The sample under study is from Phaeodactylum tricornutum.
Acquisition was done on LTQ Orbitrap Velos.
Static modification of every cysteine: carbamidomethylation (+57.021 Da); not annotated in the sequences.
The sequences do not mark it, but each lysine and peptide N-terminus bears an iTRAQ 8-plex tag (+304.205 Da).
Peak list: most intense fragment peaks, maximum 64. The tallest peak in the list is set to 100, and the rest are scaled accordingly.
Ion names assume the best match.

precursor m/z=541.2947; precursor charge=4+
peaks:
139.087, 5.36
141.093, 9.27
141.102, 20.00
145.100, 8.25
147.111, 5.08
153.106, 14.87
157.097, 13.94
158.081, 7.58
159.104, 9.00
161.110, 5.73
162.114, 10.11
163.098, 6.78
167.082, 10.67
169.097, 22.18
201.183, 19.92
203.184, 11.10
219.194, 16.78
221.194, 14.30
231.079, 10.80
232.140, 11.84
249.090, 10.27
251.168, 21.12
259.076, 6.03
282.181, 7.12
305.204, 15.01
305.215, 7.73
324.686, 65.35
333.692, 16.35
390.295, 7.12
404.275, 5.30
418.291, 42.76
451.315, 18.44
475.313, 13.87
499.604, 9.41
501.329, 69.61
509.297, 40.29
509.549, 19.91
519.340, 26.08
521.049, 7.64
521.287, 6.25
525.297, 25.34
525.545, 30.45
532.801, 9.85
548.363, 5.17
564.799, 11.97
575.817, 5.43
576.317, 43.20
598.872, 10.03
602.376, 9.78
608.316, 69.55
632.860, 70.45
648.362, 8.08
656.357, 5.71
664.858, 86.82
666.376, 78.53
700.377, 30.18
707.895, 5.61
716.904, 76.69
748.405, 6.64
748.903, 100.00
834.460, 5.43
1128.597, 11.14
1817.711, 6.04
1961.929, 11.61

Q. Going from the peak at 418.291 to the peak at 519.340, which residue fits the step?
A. Gap: 101.049 | Match: threonine (T) | Residue mass: 101.048

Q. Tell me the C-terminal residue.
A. R, arginine.

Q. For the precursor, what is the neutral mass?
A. Computed: 2161.150 Da. Method: (m/z − 1.00728) × 4.

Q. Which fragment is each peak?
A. 232.14 -> y2 +GR | 521.29 -> y6^2 | 1128.60 -> y7 +S | 564.80 -> y7^2 | 608.32 -> y8^2 +S | 664.86 -> y9^2 +L | 700.38 -> y10^2 +A | 748.90 -> y11^2 +P | 499.60 -> y11^3 | 418.29 -> b1 +I | 519.34 -> b2 +T | 666.38 -> b3 +M(+15.99) | 834.46 -> b5 +PA | 532.80 -> y7-CH4SO^2 | 576.32 -> y8-CH4SO^2 | 632.86 -> y9-CH4SO^2 | 716.90 -> y11-CH4SO^2 | 501.33 -> b2-H2O | 602.38 -> b3-CH4SO | 648.36 -> b3-H2O | 390.30 -> a1 | 525.30 -> precursor-CH4SO^4 | 141.10 -> int(PA-CO) | 169.10 -> int(PA) | 231.08 -> int(TM(+15.99)-H2O) | 249.09 -> int(TM(+15.99)) | 282.18 -> int(PAL) | 305.22 -> intact tag | 525.55 -> precursor-CH4SO^4 iso1

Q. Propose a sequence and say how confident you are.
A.
- ITM(+15.99)PALSSTM(+15.99)KEGR - confident, 99%